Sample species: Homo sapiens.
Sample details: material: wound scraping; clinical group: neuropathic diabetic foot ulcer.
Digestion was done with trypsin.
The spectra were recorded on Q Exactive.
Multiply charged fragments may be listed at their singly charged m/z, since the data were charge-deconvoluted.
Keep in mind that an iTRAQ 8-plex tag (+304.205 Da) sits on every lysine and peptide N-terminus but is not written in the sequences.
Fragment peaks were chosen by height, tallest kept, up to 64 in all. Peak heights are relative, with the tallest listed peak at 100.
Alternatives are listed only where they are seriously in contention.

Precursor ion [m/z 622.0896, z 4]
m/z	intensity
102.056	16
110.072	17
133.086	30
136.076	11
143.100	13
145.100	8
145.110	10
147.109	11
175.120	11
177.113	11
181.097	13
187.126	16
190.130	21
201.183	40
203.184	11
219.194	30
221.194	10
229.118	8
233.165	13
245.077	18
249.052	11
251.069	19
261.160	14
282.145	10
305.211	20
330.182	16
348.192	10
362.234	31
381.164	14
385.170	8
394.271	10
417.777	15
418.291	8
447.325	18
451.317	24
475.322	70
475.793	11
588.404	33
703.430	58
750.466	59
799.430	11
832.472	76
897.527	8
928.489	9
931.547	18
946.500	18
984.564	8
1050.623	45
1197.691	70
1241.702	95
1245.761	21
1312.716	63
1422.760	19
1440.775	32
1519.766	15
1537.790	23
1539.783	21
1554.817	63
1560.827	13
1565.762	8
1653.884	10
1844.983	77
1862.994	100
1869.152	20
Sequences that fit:
1. GLIDEVNQDFTN[Deamidated]RINK (prob. 90%)
2. GLIDEVNQDFTNRIN[Deamidated]K (prob. 5%)
These differ only in where the modification sits.
PTMs: deamidation on N12
Monoisotopic mass: 2484.3434 Da
Cleavages seen: 12 of 15
From protein: Fibrinogen alpha chain (FGA, P02671)
Protein positions: 72-87
Residues the ladder does not order: T11-N12, R13-N15
Annotated peaks under the best match:
102.056	16	immonium E
110.072	17	unassigned
133.086	30	unassigned
136.076	11	unassigned
143.100	13	unassigned
145.100	8	unassigned
145.110	10	unassigned
147.109	11	unassigned
175.120	11	unassigned
177.113	11	unassigned
181.097	13	unassigned
187.126	16	unassigned
190.130	21	unassigned
201.183	40	unassigned
203.184	11	unassigned
219.194	30	unassigned
221.194	10	unassigned
229.118	8	int(ID)
233.165	13	unassigned
245.077	18	int(DE)
249.052	11	unassigned
251.069	19	unassigned
261.160	14	unassigned
282.145	10	unassigned
305.211	20	whole tag
330.182	16	unassigned
348.192	10	unassigned
362.234	31	b1
381.164	14	unassigned
385.170	8	unassigned
394.271	10	unassigned
417.777	15	y4²⁺
418.291	8	unassigned
447.325	18	a2
451.317	24	y1
475.322	70	b2
475.793	11	unassigned
588.404	33	b3
703.430	58	b4
750.466	59	unassigned
799.430	11	unassigned
832.472	76	b5
897.527	8	unassigned
928.489	9	unassigned
931.547	18	b6
946.500	18	unassigned
984.564	8	unassigned
1050.623	45	y6
1197.691	70	y7
1241.702	95	unassigned
1245.761	21	unassigned
1312.716	63	y8
1422.760	19	y9-H2O
1440.775	32	y9
1519.766	15	b11-NH3
1537.790	23	y10-NH3
1539.783	21	unassigned
1554.817	63	y10
1560.827	13	unassigned
1565.762	8	unassigned
1653.884	10	y11
1844.983	77	unassigned
1862.994	100	unassigned
1869.152	20	unassigned